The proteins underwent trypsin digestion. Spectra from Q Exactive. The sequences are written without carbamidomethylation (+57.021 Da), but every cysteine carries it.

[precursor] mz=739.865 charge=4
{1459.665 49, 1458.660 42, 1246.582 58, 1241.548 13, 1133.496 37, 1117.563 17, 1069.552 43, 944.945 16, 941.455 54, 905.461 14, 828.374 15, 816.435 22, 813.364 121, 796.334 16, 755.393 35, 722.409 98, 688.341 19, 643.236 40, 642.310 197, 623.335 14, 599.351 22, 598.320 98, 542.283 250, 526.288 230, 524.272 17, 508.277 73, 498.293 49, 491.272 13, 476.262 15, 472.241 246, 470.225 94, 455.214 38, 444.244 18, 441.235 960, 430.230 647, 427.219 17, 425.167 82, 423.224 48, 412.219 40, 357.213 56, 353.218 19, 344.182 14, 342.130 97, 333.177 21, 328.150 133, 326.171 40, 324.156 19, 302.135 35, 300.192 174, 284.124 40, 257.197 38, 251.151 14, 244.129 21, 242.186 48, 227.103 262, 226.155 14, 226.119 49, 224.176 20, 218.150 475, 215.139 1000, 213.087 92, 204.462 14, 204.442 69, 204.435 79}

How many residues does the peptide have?
Number of residues: 25.

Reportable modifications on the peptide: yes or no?
Negative.

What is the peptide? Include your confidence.
KIDDPEDKKPEDWDKPQHIPDPDAK
Match confidence: almost certain, 99%

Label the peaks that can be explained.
{"y2": 218.150, "y3": 333.177, "y4": 430.230, "y6": 642.310, "y7": 755.393, "y10": 1117.563, "y11²⁺": 623.335, "b2": 242.186, "b3": 357.213, "b4": 472.241, "b7": 813.364, "b8": 941.455, "b9": 1069.552, "y4-H2O": 412.219, "b2-H2O": 224.176, "b4-NH3": 455.214, "b7-NH3": 796.334, "a4": 444.244, "internal-PDA": 284.124, "internal-IPD": 326.171, "internal-DPE": 342.130, "internal-IPDP": 423.224, "internal-PDPD": 425.167, "internal-PEDK": 470.225, "internal-PQHI": 476.262, "internal-KPQH": 491.272, "internal-PEDKK": 598.320, "internal-PEDWD": 643.236, "internal-PQHIPD": 688.341}